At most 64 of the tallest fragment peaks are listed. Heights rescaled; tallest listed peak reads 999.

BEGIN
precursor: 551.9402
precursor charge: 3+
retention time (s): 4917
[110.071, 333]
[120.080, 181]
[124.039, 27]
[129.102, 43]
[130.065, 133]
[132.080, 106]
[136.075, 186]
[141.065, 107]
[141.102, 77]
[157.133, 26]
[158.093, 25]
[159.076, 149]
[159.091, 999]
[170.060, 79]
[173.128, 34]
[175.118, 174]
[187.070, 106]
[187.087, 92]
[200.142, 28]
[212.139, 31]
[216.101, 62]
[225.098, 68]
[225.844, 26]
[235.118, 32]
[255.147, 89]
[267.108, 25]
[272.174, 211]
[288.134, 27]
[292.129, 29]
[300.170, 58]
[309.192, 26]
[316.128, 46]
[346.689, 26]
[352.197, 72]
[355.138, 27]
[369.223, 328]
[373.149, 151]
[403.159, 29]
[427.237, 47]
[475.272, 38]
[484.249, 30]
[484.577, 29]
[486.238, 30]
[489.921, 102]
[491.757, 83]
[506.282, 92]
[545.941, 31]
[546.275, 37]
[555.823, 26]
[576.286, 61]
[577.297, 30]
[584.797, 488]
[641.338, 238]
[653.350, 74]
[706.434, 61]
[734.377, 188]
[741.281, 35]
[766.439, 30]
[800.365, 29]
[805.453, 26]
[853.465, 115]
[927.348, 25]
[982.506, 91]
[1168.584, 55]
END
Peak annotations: 175.118 (y1) | 272.174 (y2) | 369.223 (y3) | 506.282 (y4) | 653.350 (y5) | 766.439 (y6) | 853.465 (y7) | 427.237 (y7++) | 982.506 (y8) | 491.757 (y8++) | 1168.584 (y9) | 584.797 (y9++) | 641.338 (y10++) | 734.377 (y11++) | 489.921 (y11+++) | 187.070 (b2) | 373.149 (b3) | 486.238 (b4) | 158.093 (y1-NH3) | 255.147 (y2-NH3) | 352.197 (y3-NH3) | 576.286 (y9-NH3++) | 355.138 (b3-H2O) | 159.076 (a2) | 545.941 (parent-H2O+++) | 235.118 (internal-HP) | 288.134 (internal-EW-CO) | 300.170 (internal-WI) | 316.128 (internal-EW) | 403.159 (internal-WES) | 110.071 (Imm-H) | 120.080 (Imm-F) | 159.091 (Imm-W) | 546.275 (parent-H2O+++ M+1)
Proposed peptides:
#1 GEWIWESLFHPPR 99%
Modifications: none
Calculated mass: 1652.8100 Da
Precursor mass error: -6.8 ppm
Organism: Homo sapiens
Measured neutral mass: 1652.799 Da
Stretches of unproven order: G1-E2

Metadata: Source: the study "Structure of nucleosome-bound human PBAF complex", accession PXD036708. Species: Homo sapiens. Experimental condition: strain: Expi293F; material: purified recombinant PBAF complex bound to acetylated nucleosome; treatment: DSS cross-linking with ADP-BeF3. Cleaved with trypsin. MS instrument: Q Exactive | fragmentation: HCD.